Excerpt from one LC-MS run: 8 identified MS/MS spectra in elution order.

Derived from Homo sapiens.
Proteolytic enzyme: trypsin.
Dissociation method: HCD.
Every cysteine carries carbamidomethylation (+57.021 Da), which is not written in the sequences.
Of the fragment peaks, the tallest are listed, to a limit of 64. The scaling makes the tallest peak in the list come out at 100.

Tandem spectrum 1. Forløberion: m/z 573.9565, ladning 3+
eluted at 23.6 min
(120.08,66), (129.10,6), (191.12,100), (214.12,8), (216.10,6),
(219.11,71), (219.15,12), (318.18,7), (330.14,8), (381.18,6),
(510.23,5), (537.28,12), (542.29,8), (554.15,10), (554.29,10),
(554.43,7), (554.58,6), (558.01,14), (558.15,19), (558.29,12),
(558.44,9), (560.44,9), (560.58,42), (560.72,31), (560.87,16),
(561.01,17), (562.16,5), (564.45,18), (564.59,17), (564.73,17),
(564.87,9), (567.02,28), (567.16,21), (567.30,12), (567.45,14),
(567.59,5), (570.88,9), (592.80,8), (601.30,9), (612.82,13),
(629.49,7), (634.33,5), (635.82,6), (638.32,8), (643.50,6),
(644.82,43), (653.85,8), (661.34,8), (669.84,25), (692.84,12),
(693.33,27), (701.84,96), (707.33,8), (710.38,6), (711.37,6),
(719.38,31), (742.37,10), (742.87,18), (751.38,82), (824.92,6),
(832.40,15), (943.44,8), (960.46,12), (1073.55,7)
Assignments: y3 +M[+15.9949]SK (381.18) | y4 +E (510.23) | y5 +K (638.32) | y7 +GH (832.40) | y8 +Q (960.46) | y9 +I (1073.55) | y9++ (537.28) | y10++ +Q (601.30) | y11++ +S (644.82) | y12++ +N (701.84) | y13++ +V (751.38) | y14++ +F (824.92) | b2 +AF (219.11) | b3 +V (318.18) | y1-H2O (129.10) | y8-NH3 (943.44) | y10-NH3++ (592.80) | y11-CH4SO++ (612.82) | y11-H2O++ (635.82) | y12-CH4SO++ (669.84) | y12-H2O++ (692.84) | y12-NH3++ (693.33) | y13-CH4SO++ (719.38) | y13-NH3++ (742.87) | b12-H2O++ (661.34) | a2 (191.12) | int. VN (214.12) | int. SQ (216.10) | int. NSQ (330.14) | Imm-F (120.08)
Best candidate: AFVNSQIQGHKEM[+15.9949]SK - 0.99
Calculated monoisotopic mass: 1718.8410 Da; Share of listed intensity explained: 63%; Cleavages seen: 11 of 14

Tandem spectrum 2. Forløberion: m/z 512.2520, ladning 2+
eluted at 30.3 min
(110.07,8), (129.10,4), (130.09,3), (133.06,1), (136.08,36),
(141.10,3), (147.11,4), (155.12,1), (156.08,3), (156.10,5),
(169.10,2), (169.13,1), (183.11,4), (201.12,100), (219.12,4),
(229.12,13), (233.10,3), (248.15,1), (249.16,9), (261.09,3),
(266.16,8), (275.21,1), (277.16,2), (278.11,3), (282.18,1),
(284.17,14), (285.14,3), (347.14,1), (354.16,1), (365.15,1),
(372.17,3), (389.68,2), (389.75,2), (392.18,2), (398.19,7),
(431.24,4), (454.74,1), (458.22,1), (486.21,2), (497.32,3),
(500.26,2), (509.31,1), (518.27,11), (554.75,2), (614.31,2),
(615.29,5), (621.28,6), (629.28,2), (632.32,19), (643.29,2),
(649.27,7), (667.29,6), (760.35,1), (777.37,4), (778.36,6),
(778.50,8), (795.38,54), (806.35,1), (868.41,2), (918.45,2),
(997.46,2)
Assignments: y1 +K (147.11) | y2 +H (284.17) | y3 +F (431.24) | y4 +S (518.27) | y5 +N (632.32) | y6 +Y (795.38) | y6++ (398.19) | y7++ +I (454.74) | b2 +N[+0.9840]I (229.12) | b3 +Y (392.18) | y1-H2O (129.10) | y1-NH3 (130.09) | y2-H2O (266.16) | y4-H2O (500.26) | y5-H2O (614.31) | y5-NH3 (615.29) | y6-H2O (777.37) | y6-NH3 (778.36) | y6-NH3++ (389.68) | a2 (201.12) | int. IY-CO (249.16) | int. IY (277.16) | int. YN (278.11) | int. FH (285.14) | int. YNS-H2O (347.14) | int. SFH-H2O (354.16) | int. YNS (365.15) | int. SFH (372.17) | int. NSFH (486.21) | Imm-H (110.07) | Imm-Y (136.08)
Best candidate: N[+0.9840]IYNSFHK - 0.99
Calculated monoisotopic mass: 1022.4821 Da; Share of listed intensity explained: 80%; Cleavages seen: 7 of 7

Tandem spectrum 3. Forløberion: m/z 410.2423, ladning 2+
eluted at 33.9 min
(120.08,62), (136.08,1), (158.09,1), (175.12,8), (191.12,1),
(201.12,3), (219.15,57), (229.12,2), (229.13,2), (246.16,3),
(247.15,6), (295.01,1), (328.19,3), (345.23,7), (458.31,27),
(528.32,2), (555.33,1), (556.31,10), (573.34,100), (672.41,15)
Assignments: y1 +R (175.12) | y2 +A (246.16) | y3 +V (345.23) | y4 +L (458.31) | y5 +N[+0.9840] (573.34) | y6 +V (672.41) | b2 +FV (247.15) | y1-NH3 (158.09) | b5-H2O (556.31) | a2 (219.15) | int. N[+0.9840]L-CO (201.12) | int. N[+0.9840]L (229.12) | Imm-F (120.08)
Best candidate: FVN[+0.9840]LVAR - 0.99
Calculated monoisotopic mass: 818.4650 Da; Share of listed intensity explained: 96%; Cleavages seen: 6 of 6

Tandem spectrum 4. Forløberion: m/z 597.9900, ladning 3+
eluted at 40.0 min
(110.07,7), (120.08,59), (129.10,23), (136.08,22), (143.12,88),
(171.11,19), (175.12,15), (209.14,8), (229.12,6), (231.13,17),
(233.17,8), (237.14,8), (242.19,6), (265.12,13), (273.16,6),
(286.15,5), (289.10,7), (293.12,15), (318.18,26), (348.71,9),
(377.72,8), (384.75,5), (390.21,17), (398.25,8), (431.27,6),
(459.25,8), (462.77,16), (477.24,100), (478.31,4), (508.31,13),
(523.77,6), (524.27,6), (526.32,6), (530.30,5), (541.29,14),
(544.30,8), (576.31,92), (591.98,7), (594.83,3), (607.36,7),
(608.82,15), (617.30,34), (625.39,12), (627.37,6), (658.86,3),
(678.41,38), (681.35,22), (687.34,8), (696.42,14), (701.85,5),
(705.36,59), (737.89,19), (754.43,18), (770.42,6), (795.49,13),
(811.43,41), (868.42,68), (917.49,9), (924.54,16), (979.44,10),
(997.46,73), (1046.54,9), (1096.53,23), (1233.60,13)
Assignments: y1 +R (175.12) | y3 +SQ (390.21) | y4 +S (477.24) | y5 +V (576.31) | y6 +E (705.36) | y7 +Y (868.42) | y8 +E (997.46) | y9 +V (1096.53) | y10 +H (1233.60) | y10++ (617.30) | y11++ +K (681.35) | y12++ +L (737.89) | y13++ +F (811.43) | y13+++ (541.29) | b2 +GL (171.11) | b3 +F (318.18) | b4 +L (431.27) | b6 +KH (696.42) | b6++ (348.71) | b7 +V (795.49) | b7++ (398.25) | b8 +E (924.54) | b8++ (462.77) | b9++ +Y (544.30) | b10++ +E (608.82) | y2-NH3 (286.15) | y6-H2O (687.34) | y8-H2O (979.44) | b6-H2O (678.41) | a2 (143.12) | precursor-H2O+++ (591.98) | int. HV-CO (209.14) | int. VE (229.12) | int. HV (237.14) | int. LK (242.19) | int. EY-CO (265.12) | int. EY (293.12) | int. LKHV (478.31) | int. FLKH (526.32) | Imm-H (110.07) | Imm-F (120.08) | Imm-Y (136.08)
Best candidate: GLFLKHVEYEVSSQR - 0.99
Calculated monoisotopic mass: 1790.9315 Da; Share of listed intensity explained: 85%; Cleavages seen: 12 of 14

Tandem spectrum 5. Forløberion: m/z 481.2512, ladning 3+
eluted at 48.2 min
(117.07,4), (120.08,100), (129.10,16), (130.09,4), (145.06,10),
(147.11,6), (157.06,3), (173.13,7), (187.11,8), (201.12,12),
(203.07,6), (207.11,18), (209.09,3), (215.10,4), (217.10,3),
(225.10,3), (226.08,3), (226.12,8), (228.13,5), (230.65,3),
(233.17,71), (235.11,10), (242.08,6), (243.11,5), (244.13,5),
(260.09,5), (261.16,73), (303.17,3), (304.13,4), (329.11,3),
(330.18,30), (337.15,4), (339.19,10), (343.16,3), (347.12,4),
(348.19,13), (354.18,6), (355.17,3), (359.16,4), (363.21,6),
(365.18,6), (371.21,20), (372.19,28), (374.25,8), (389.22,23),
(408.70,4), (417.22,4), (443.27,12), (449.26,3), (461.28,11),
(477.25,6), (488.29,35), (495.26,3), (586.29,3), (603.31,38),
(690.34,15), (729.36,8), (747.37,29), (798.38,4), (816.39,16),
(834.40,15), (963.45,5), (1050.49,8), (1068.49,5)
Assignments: y1 +K (147.11) | y3 +QN (389.22) | y4 +V (488.29) | y5 +D (603.31) | y6 +S (690.34) | y7 +G (747.37) | y8 +S (834.40) | y10 +SF (1068.49) | b2 +LF (261.16) | b3 +L (374.25) | b4 +S (461.28) | y1-H2O (129.10) | y1-NH3 (130.09) | y2-NH3 (244.13) | y3-H2O (371.21) | y3-NH3 (372.19) | y5-NH3 (586.29) | y7-H2O (729.36) | y7-H2O++ (365.18) | y8-H2O (816.39) | y8-H2O++ (408.70) | y9-H2O (963.45) | y10-H2O (1050.49) | b4-H2O (443.27) | a2 (233.17) | int. SG-CO (117.07) | int. SG (145.06) | int. LS-CO (173.13) | int. DV-CO (187.11) | int. LS (201.12) | int. SD (203.07) | int. SF-CO (207.11) | int. DV (215.10) | int. SF-H2O (217.10) | int. VQ (228.13) | int. SF (235.11) | int. GSD-H2O (242.08) | int. QN (243.11) | int. GSD (260.09) | int. FLS-H2O (330.18) | int. DVQ (343.16) | int. SGSD (347.12) | int. FLS (348.19) | int. GSDV (359.16) | int. FLSF (495.26) | Imm-F (120.08)
Best candidate: LFLSFSGSDVQNK - 0.99
Calculated monoisotopic mass: 1440.7249 Da; Share of listed intensity explained: 90%; Cleavages seen: 10 of 12

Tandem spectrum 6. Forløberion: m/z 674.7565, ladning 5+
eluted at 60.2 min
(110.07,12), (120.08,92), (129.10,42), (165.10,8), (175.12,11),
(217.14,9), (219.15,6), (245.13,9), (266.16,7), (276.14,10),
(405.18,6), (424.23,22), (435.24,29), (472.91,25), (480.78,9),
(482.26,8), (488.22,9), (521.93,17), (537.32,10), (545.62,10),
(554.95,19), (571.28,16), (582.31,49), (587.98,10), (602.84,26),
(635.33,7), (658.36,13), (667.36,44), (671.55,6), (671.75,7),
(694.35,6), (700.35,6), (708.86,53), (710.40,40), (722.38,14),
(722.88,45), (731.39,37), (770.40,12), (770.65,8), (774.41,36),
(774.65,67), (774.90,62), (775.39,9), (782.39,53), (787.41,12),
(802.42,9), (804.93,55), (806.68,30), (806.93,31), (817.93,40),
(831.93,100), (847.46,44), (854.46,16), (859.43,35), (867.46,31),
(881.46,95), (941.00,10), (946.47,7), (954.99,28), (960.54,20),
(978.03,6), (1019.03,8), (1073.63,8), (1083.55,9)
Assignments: y1 +R (175.12) | y3 +PY (435.24) | y4 +F (582.31) | y5 +K (710.40) | y6 +H (847.46) | y6++ (424.23) | y7 +L (960.54) | y7++ (480.78) | y8 +L (1073.63) | y8++ (537.32) | y9++ +M (602.84) | y10++ +E (667.36) | y11++ +Q (731.39) | y12++ +F (804.93) | y13++ +V (854.46) | b11++ (708.86) | b11+++ (472.91) | b12++ +F (782.39) | b12+++ (521.93) | b13++ +V (831.93) | b13+++ (554.95) | b14++ +V (881.46) | b14+++ (587.98) | b15++ +F (954.99) | b16++ +Q (1019.03) | b17++ +E (1083.55) | y10-H2O++ (658.36) | y11-H2O++ (722.38) | y11-NH3++ (722.88) | b11-NH3++ (700.35) | int. ML-CO (217.14) | int. ML (245.13) | int. HK (266.16) | int. FQ (276.14) | int. FQE (405.18) | Imm-H (110.07) | Imm-F (120.08)
Best candidate: FKSSVYRRYNDFVVFQEMLLHKFPYR - 0.99
Calculated monoisotopic mass: 3368.7281 Da; Share of listed intensity explained: 67%; Cleavages seen: 14 of 25

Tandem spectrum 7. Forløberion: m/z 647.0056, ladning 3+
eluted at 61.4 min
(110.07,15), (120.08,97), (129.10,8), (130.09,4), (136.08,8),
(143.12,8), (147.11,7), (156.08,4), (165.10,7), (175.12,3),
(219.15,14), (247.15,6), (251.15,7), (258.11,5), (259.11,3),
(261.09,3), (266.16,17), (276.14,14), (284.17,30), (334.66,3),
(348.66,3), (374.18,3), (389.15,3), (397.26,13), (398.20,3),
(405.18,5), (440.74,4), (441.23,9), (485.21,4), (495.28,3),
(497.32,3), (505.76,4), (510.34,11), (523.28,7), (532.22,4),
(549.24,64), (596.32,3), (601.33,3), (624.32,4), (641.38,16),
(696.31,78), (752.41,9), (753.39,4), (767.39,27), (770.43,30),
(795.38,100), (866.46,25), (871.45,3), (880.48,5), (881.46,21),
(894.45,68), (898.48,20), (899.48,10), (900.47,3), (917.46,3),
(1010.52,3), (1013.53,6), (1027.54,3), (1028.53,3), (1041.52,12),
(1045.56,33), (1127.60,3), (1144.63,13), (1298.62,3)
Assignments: y1 +K (147.11) | y2 +H (284.17) | y3 +L (397.26) | y4 +L (510.34) | y5 +M (641.38) | y6 +E (770.43) | y7 +Q (898.48) | y8 +F (1045.56) | y8++ (523.28) | y9 +V (1144.63) | y12++ +DFV (753.39) | b4 (549.24) | b5 +F (696.31) | b5++ (348.66) | b6 +V (795.38) | b6++ (398.20) | b7 +V (894.45) | b8 +F (1041.52) | b10 +QE (1298.62) | y1-H2O (129.10) | y1-NH3 (130.09) | y2-H2O (266.16) | y6-H2O (752.41) | y7-H2O (880.48) | y7-NH3 (881.46) | y7-H2O++ (440.74) | y7-NH3++ (441.23) | y8-H2O (1027.54) | y8-NH3 (1028.53) | y9-NH3 (1127.60) | b4-NH3 (532.22) | a6 (767.39) | a7 (866.46) | int. FV-CO (219.15) | int. FV (247.15) | int. LH (251.15) | int. QE (258.11) | int. EM (261.09) | int. FQ (276.14) | int. EML (374.18) | int. QEM (389.15) | int. FQE (405.18) | int. MLLH (495.28) | Imm-H (110.07) | Imm-F (120.08) | Imm-Y (136.08)
Best candidate: RYNDFVVFQEMLLHK - 0.99
Calculated monoisotopic mass: 1937.9822 Da; Share of listed intensity explained: 92%; Cleavages seen: 12 of 14

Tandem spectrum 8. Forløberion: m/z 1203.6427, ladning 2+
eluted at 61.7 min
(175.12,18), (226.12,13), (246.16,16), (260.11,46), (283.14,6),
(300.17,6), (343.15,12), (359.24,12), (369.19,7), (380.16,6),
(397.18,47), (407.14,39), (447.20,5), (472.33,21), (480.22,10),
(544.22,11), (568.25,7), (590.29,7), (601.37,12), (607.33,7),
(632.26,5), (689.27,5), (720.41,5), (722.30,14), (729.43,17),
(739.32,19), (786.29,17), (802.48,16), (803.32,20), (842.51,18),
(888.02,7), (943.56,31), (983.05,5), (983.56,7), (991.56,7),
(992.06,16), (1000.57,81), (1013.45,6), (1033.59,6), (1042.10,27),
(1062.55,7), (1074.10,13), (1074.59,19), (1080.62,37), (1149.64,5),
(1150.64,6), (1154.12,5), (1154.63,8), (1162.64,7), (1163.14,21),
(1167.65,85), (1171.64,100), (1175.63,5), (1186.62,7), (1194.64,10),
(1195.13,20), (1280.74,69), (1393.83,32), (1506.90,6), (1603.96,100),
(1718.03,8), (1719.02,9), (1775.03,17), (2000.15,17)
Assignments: y1 +R (175.12) | y2 +A (246.16) | y3 +L (359.24) | y4 +L (472.33) | y5 +E (601.37) | y6 +Q (729.43) | y7 +L (842.51) | y8 +T (943.56) | y9 +H (1080.62) | y10 +S (1167.65) | y11 +L (1280.74) | y12 +L (1393.83) | y13 +L (1506.90) | y14 +P (1603.96) | y14++ (802.48) | y16 +GN (1775.03) | y16++ (888.02) | y18 +PQ (2000.15) | y18++ (1000.57) | y19++ +M[+15.9949] (1074.10) | b2 +MQ (260.11) | b3 +M[+15.9949] (407.14) | b5 +PQ (632.26) | b6 +G (689.27) | b7 +N (803.32) | y10-H2O (1149.64) | y18-H2O++ (991.56) | y18-NH3++ (992.06) | y19-CH4SO++ (1042.10) | b3-CH4SO (343.15) | b5-CH4SO (568.25) | b7-CH4SO (739.32) | b7-NH3 (786.29) | b10-CH4SO (1062.55) | b11-CH4SO (1175.63) | precursor-CH4SO++ (1171.64) | precursor-H2O++ (1194.64) | precursor-NH3++ (1195.13) | int. PQ (226.12) | int. PQG (283.14) | int. PQGN (397.18) | y19++ isotope (1074.59) | y10-H2O isotope (1150.64)
Best candidate: MQM[+15.9949]PQGNPLLLSHTLQELLAR - 0.99
Calculated monoisotopic mass: 2405.2559 Da; Share of listed intensity explained: 87%; Cleavages seen: 18 of 20